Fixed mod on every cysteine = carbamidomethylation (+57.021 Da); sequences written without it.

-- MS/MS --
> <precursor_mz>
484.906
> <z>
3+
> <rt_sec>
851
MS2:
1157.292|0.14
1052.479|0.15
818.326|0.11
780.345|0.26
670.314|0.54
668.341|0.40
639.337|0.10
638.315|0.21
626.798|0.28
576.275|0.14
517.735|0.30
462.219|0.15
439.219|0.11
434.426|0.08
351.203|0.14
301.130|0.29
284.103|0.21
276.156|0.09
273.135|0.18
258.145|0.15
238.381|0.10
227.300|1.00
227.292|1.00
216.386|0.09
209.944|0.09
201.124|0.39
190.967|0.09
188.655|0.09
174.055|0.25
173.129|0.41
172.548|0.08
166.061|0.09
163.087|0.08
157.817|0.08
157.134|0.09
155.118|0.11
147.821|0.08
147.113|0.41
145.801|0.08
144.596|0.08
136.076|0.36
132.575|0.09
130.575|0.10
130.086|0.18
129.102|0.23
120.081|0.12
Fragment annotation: 147.113 y1 +K | 276.156 y2 +E | 439.219 y3 +Y | 639.337 y5 +TV | 462.219 y7++ +HM[Oxidation] | 1052.479 y8 +E | 576.275 y9++ +V | 626.798 y10++ +T | 670.314 y11++ +S | 201.124 b2 +LS | 129.102 y1-H2O | 130.086 y1-NH3 | 258.145 y2-H2O | 517.735 y8-H2O++ | 638.315 y11-CH4SO++ | 173.129 a2 | 136.076 imm Y
Rank 1: LSTVEHM[Oxidation]TVYEK (confidence 0.99)
Modifications: oxidation on M7; Theoretical neutral mass: 1451.6966 Da; Explained intensity: 43%; Cleavages seen: 9 of 11; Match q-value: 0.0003; Measured neutral mass: 1451.696 Da; Residues the ladder does not order: H6-M7, T8-V9

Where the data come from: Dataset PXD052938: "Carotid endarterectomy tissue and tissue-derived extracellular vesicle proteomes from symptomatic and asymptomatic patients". The sample was sourced from Homo sapiens. Carotid endarterectomy specimens from symptomatic and asymptomatic patients were dissected into the maximally diseased plaque zone and adjacent marginal zones. Extracellular vesicles were isolated from each region and profiled by label-free proteomics alongside a subset of intact tissues. The aim is to see how the plaque vesicle proteome differs by symptom status and tissue region. Proteins were digested with trypsin. The instrument was Orbitrap Exploris 480, and the fragmentation method was HCD.